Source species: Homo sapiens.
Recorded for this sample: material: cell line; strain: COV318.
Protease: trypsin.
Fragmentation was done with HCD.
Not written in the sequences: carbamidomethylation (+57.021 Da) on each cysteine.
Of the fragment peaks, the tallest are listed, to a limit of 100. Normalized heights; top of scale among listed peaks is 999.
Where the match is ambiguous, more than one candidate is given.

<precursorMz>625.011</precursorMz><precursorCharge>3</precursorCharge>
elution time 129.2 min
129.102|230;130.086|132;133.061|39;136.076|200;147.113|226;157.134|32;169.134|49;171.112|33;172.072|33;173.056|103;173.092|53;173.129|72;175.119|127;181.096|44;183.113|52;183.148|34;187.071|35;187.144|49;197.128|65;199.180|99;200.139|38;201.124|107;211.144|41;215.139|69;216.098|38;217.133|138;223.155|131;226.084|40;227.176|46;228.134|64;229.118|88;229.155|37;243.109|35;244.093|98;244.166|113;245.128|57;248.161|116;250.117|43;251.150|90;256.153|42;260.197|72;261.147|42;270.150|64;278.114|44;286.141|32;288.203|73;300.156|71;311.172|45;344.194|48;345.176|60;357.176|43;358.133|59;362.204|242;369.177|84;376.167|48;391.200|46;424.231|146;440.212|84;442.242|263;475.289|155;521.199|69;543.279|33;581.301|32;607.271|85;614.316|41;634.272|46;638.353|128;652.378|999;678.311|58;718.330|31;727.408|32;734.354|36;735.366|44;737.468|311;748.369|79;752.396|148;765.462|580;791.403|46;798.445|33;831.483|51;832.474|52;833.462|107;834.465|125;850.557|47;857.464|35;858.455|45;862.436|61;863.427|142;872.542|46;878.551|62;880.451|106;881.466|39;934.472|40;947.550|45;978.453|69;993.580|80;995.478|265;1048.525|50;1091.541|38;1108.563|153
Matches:
- RTPSPLILDQNYINTK [0.99]
PTMs: none
Theoretical neutral mass: 1872.0105 Da
Share of listed intensity explained: 67%
Backbone bonds with an ion: 12 of 15
Source protein: Cyclin-L1 (CCNL1, Q9UK58)
Protein's organism: Homo sapiens
Assigned peaks:
147.113 y1
248.161 y2
362.204 y3
475.289 y4
638.353 y5
752.396 y6
880.451 y7
995.478 y8
1108.563 y9
442.242 b4
270.150 b5++
652.378 b6
765.462 b7
878.551 b8
993.580 b9
129.102 y1-H2O
130.086 y1-NH3
344.194 y3-H2O
345.176 y3-NH3
173.092 y3-NH3++
735.366 y6-NH3
862.436 y7-H2O
863.427 y7-NH3
978.453 y8-NH3
1091.541 y9-NH3
424.231 b4-H2O
261.147 b5-H2O++
737.468 a7
850.557 a8
183.148 internal PL-CO
199.180 internal LI-CO
200.139 internal IN-CO
201.124 internal LD-CO
211.144 internal PL
216.098 internal NT
227.176 internal LI
228.134 internal IN
229.118 internal LD
243.109 internal QN
244.093 internal DQ
250.117 internal NY-CO
278.114 internal NY
286.141 internal TPS
357.176 internal LDQ
358.133 internal DQN
391.200 internal NYI
521.199 internal DQNY
136.076 Y immonium